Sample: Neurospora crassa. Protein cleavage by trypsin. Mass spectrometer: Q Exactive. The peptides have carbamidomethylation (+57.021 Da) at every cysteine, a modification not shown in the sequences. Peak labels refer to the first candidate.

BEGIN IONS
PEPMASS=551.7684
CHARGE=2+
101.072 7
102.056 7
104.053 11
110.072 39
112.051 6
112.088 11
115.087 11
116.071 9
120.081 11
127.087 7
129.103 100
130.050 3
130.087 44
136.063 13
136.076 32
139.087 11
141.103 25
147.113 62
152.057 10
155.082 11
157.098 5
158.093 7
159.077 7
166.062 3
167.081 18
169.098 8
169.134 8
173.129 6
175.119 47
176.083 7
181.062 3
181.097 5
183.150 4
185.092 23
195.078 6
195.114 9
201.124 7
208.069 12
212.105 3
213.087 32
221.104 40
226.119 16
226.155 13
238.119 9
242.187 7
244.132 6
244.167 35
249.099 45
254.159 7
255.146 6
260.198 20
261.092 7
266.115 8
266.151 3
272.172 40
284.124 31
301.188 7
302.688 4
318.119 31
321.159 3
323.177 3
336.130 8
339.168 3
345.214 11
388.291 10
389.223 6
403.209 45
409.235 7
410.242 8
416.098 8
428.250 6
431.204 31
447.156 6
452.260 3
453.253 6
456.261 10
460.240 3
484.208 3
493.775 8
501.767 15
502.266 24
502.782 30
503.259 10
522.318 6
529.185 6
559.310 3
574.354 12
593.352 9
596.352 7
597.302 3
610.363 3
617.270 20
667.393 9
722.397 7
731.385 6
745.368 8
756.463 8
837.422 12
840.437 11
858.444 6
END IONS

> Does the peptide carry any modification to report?
Yes, the peptide carries cyclisation to pyroglutamate on the N-terminus and phosphorylation on S3.

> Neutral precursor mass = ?
Taking the proton mass 1.00728 off the m/z and then multiplying by 2 gives 1101.522 Da.

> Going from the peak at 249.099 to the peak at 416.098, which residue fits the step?
They sit 166.999 apart, and that matches serine (S) with phosphorylation (residue mass 166.998).

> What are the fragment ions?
{"Imm-Q": 101.072, "Imm-H": 110.072, "y1-H2O": 129.103, "y1-NH3": 130.087, "y1": 147.113, "a2": 221.104, "y2-H2O": 242.187, "b2": 249.099, "y2": 260.198, "b3-H3PO4": 318.119, "y3": 388.291, "b3": 416.098, "int. LADK": 428.250, "b4-H3PO4": 431.204, "p-H3PO4 2+": 502.782, "b4": 529.185, "y5": 574.354, "b6-H3PO4": 617.270, "b7-H3PO4": 745.368, "y7-H3PO4": 756.463, "y7-NH3": 837.422, "b8-H3PO4": 858.444}

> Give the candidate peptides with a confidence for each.
(-17.03)-QHS(+79.97)LADKLK
Estimated probability: 99%
Could also be: none found